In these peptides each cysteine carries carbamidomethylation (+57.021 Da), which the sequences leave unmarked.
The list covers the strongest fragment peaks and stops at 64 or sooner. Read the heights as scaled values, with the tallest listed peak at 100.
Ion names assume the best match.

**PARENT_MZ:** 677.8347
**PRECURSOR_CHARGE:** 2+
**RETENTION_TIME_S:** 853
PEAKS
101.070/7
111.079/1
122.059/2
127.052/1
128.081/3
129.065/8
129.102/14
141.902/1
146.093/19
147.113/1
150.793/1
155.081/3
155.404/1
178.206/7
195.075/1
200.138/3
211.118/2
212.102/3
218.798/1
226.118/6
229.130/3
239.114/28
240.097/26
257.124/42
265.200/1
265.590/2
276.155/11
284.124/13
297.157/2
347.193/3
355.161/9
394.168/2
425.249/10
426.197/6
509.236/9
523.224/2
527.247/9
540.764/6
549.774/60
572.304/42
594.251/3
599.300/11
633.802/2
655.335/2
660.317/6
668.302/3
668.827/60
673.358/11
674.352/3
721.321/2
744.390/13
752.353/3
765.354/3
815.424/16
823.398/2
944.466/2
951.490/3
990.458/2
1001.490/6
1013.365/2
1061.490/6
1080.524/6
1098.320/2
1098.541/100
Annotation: a1+ = 101.070, internal PG = 155.081, internal AK = 200.138, internal QP = 226.118, a2+ = 229.130, b2-H2O+ = 239.114, b2-NH3+ = 240.097, b2+ = 257.124, y2+ = 276.155, internal PGE = 284.124, internal PQA = 297.157, y3+ = 347.193, internal PGEA = 355.161, b4-NH3+ = 394.168, internal PQAK = 425.249, internal PGEAA = 426.197, internal PGEAAT = 527.247, y11-H2O++ = 540.764, y11++ = 549.774, y5+ = 572.304, b6-NH3+ = 594.251, y6-H2O+ = 655.335, precursor-H2O++ = 668.827, y7+ = 744.390, b8-H2O+ = 765.354, y8+ = 815.424, y9+ = 944.466, b10-H2O+ = 990.458, y10+ = 1001.490, y11-H2O+ = 1080.524, y11+ = 1098.541
Proposed sequence: QQPGEAATPQAKE
Assignment confidence: almost certain, 99%
Molecular formula: C56H91N17O22
Cleavages seen: 8 of 12
Cleavage: one end was not made by the enzyme

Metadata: Experimental condition: run type: standard; material: synthetic tryptic peptide pool. These are HCD spectra acquired on Orbitrap Fusion ETD. Sample: chemically synthesised peptides.